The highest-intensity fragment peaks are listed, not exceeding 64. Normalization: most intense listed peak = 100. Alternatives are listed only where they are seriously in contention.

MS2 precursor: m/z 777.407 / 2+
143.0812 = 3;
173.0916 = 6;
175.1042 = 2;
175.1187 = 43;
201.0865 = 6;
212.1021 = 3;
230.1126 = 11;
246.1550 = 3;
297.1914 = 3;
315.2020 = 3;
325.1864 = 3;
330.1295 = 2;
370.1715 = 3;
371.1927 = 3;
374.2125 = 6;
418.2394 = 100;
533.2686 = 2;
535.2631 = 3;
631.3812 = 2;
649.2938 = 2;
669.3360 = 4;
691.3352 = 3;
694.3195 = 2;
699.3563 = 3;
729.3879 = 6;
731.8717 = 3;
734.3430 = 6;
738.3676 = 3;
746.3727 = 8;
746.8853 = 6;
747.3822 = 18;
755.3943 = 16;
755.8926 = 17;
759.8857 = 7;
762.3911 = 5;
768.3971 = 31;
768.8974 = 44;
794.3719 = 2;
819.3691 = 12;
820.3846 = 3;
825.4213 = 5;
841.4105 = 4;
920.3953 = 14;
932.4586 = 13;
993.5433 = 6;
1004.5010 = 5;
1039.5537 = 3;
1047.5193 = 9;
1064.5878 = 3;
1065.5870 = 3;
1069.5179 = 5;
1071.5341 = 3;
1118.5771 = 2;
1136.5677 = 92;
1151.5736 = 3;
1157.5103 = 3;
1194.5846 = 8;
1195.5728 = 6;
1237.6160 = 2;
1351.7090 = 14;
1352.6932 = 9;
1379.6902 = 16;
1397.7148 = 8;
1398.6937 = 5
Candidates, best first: unidentified

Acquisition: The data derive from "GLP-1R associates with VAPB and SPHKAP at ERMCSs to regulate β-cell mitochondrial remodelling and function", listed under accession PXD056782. Source species: Rattus norvegicus. The sample: material: beta cell line (insulinoma cells); extract: anti-FLAG co-immunoprecipitate, on-bead tryptic digest. The proteins had been digested by trypsin. Precursors were fragmented using HCD; instrument: Q Exactive.